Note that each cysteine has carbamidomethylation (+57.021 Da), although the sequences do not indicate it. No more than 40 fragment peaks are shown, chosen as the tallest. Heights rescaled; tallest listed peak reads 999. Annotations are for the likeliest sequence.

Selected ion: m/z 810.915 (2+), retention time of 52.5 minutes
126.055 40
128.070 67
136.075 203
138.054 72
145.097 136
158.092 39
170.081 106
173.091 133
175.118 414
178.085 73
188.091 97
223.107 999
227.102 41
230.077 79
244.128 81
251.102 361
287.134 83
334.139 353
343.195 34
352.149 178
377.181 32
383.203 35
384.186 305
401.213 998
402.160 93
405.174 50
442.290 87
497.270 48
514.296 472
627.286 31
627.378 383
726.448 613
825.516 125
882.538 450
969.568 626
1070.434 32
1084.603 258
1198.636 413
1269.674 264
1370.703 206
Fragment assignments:
136.075,immonium Y
145.097,int TA-CO
158.092,y1-NH3
173.091,int TA
175.118,y1
223.107,a2
227.102,int PE
230.077,int ND
244.128,int SGV
251.102,b2
287.134,y2-NH3
334.139,b3-H2O
343.195,int SGVV
352.149,b3
383.203,y3-H2O
384.186,y3-NH3
401.213,y3
402.160,int TAND
405.174,b4-H2O
497.270,y4-NH3
514.296,y4
627.378,y5
726.448,y6
825.516,y7
882.538,y8
969.568,y9
1084.603,y10
1198.636,y11
1269.674,y12
Match: SYTANDSGVVLLPER
Certainty: 99%
PTMs: none
Calculated monoisotopic mass: 1619.8155 Da
Matched intensity: 91%
Residues whose order the peaks leave open: S1-Y2, P13-E14

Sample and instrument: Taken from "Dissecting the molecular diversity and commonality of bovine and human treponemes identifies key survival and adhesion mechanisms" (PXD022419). Experimental condition: material: cell pellet. Protein digestion was performed with trypsin. These spectra were measured on Q Exactive.